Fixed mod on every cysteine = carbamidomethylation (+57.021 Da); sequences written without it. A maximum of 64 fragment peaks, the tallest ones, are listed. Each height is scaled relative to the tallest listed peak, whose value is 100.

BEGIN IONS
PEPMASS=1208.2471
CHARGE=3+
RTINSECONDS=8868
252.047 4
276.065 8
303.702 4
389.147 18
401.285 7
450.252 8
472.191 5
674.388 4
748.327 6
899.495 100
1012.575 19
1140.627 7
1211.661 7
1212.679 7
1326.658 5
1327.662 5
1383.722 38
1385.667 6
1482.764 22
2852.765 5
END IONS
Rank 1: CDLLTYEFENVDADGLDAVVGDAQLPQGTDLLR
Match confidence: 90%
Mods: only the fixed ones
Precursor mass error: +1.4 ppm
Matched intensity: 86%
Backbone bonds with an ion: 10 of 32
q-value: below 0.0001
Protein: N5-carboxyaminoimidazole ribonucleotide synthase (purK, Q8DWJ4)
Residues: 65-97
Organism: Streptococcus mutans
Observed mass: 3621.719 Da
Order not fixed by the main ion series: C1-D2, L4-V19, G21-D22, P26-Q27, G28-D30, L31-R33
Peaks accounted for:
401.285 → y3
674.388 → y6
899.495 → y8
450.252 → y8²⁺
1012.575 → y9
1140.627 → y10
1211.661 → y11
1383.722 → y13
1482.764 → y14
276.065 → b2
389.147 → b3
748.327 → b6-H2O

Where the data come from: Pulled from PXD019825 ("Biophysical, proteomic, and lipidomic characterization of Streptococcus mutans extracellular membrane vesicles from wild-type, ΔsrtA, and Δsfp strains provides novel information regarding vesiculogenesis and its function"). Organism(s): Streptococcus mutans serotype C. The proteins underwent trypsin digestion. Analysis was carried out on Q Exactive HF.